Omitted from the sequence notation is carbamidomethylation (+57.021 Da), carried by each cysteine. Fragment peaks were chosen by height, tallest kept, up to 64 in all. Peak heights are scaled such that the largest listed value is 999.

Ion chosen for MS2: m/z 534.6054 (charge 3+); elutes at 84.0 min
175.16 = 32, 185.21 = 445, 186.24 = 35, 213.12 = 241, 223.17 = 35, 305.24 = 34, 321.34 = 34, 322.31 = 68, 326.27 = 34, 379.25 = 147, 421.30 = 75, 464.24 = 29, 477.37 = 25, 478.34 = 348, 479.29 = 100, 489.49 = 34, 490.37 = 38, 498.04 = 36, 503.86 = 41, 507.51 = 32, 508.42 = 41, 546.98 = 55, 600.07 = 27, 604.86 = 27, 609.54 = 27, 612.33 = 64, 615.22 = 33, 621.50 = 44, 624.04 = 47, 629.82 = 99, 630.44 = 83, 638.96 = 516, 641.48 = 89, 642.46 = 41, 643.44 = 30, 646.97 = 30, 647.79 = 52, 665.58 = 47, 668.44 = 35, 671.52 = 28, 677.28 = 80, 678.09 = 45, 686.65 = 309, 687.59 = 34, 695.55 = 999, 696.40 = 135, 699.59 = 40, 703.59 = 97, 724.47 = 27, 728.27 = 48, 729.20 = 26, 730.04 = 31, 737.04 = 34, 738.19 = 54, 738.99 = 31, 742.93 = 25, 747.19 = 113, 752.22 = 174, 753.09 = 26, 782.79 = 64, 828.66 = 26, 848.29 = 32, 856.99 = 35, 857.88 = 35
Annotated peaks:
175.16  y1 +R
322.31  y2 +F
379.25  y3 +G
638.96  y12 2+
695.55  y13 2+ +L
752.22  y14 2+ +I
213.12  b2 +VI
326.27  b3 +L
629.82  y12-H2O 2+
185.21  a2
Sequences that fit: {"VILPSFLVSGGDGFR with a calcium ion in place of two protons (+37.947 Da) (unlocalised)": "90%"}
Taxon: Ovis aries
Measured neutral mass: 1600.794 Da

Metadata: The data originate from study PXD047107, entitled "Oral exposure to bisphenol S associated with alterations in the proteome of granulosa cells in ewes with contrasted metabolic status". The material is from Ovis aries. The sample: strain: Ile-de-France; material: granulosa cells from preovulatory follicles; fraction: gel band 1. The peptides result from digestion with trypsin. Spectra were acquired on LTQ Orbitrap Velos. Fragments were measured at unit resolution, so match them within 0.5 m/z.